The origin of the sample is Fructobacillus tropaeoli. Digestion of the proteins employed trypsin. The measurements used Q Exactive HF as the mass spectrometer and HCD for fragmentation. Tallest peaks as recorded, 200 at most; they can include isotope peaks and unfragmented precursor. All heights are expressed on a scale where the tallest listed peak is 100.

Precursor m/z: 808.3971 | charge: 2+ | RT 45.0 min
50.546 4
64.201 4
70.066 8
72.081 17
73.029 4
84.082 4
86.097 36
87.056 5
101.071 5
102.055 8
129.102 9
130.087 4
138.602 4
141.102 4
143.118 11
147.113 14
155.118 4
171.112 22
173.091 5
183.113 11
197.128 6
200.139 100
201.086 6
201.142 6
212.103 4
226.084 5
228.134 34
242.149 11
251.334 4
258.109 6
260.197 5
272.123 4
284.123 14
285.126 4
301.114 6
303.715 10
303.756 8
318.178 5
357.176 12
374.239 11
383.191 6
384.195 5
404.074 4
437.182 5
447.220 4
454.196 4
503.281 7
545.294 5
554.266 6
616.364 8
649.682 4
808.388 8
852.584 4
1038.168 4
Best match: NIENGEQSQLENLK - almost certain
Error: -3.3 ppm | Protein: Glutamate--tRNA ligase (gltX, A0ABM9N0E0) | Precursor neutral mass: 1614.780 Da
Ions assigned: 147.113 y1, 260.197 y2, 374.239 y3, 503.281 y4, 616.364 y5, 228.134 b2, 357.176 b3, 129.102 y1-H2O, 130.087 y1-NH3, 454.196 b4-NH3, 87.056 a1, 200.139 a2, 242.149 internal-QL, 258.109 internal-EQ, 301.114 internal-ENG, 84.082 imm(K-NH3), 86.097 imm(L/I), 101.071 imm(Q), 102.055 imm(E), 201.142 a2 iso1